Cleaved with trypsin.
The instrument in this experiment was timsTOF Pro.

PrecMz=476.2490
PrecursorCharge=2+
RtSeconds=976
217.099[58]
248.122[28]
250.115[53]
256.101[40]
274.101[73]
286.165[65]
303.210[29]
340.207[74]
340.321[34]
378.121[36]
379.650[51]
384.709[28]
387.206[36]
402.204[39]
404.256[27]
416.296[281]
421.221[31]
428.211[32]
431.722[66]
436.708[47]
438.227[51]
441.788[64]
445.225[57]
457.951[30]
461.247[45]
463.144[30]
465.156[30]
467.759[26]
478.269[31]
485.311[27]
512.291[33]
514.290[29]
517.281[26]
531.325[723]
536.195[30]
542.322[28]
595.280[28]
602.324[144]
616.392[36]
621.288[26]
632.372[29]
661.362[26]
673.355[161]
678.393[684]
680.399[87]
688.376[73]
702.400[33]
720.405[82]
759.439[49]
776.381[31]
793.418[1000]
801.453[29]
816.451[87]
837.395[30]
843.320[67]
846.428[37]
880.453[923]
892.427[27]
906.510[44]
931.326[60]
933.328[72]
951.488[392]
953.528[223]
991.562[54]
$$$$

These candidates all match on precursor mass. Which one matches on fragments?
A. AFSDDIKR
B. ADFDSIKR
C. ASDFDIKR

Choice C (ASDFDIKR).

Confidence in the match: 0.99
Assigned peaks: 274.101 b(3), 303.210 y(2), 416.296 y(3), 431.722 y(7)-H2O^2+, 514.290 y(4)-NH3, 531.325 y(4), 536.195 b(5), 661.362 y(5)-NH3, 678.393 y(5), 776.381 y(6)-NH3, 793.418 y(6), 880.453 y(7), 951.488 p